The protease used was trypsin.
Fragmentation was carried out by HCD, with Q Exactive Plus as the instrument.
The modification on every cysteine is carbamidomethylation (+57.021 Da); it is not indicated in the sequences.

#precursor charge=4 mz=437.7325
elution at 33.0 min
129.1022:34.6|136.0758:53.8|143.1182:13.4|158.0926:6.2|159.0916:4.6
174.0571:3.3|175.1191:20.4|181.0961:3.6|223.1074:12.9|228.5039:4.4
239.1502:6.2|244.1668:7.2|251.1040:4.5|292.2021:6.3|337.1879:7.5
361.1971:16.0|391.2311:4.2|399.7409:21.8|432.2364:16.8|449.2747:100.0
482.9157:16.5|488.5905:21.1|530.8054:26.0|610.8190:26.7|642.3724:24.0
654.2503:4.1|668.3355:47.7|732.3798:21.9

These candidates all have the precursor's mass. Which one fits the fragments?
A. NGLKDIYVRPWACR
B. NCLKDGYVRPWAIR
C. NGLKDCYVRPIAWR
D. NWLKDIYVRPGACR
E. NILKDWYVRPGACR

C - NGLKDCYVRPIAWR.

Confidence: almost certain
Fragment ions: 136.0758 immonium Y, 158.0926 y(1)-NH3, 159.0916 immonium W, 175.1191 y(1), 361.1971 y(2), 391.2311 y(6)-NH3++, 399.7409 y(6)++, 432.2364 y(3), 449.2747 y(7)++, 488.5905 y(11)+++, 530.8054 y(8)++, 610.8190 y(9)++, 642.3724 y(5), 668.3355 y(10)++, 732.3798 y(11)++